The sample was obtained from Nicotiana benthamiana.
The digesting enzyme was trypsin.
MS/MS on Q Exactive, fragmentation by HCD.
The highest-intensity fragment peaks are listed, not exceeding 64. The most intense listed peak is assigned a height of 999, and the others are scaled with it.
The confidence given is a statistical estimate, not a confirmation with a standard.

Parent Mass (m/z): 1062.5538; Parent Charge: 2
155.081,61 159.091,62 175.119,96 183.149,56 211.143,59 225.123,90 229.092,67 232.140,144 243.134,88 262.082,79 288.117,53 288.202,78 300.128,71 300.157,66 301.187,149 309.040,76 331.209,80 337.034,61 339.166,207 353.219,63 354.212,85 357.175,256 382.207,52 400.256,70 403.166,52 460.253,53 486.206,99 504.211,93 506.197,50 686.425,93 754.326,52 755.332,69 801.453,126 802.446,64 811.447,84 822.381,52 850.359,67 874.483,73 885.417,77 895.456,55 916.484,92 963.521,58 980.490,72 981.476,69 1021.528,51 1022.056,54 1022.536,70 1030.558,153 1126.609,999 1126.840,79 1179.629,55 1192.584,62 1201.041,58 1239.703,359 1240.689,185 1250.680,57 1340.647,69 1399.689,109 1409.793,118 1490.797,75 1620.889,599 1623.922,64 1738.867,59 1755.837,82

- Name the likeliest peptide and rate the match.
  1) EINM[+15.9949]PNGLLPLDDILEVGR (0.99)

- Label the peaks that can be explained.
  175.119 [y1], 232.140 [y2], 331.209 [y3], 460.253 [y4], 686.425 [y6], 801.453 [y7], 916.484 [y8], 1126.609 [y10], 1239.703 [y11], 1409.793 [y13], 1620.889 [y15], 243.134 [b2], 357.175 [b3], 504.211 [b4], 885.417 [b8], 802.446 [y15-NH3 2+], 225.123 [b2-H2O], 339.166 [b3-H2O], 486.206 [b4-H2O], 754.326 [b7-H2O], 980.490 [b9-H2O], 981.476 [b9-NH3], 1030.558 [prec-CH4SO 2+], 183.149 [internal LP-CO], 211.143 [internal LP], 382.207 [internal PNGL]

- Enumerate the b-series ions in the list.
  b2, b3, b4 and b8.

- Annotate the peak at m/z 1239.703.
  At m/z 1239.703: y11, corresponding to the last 11 residues (LPLDDILEVGR), charge 1+.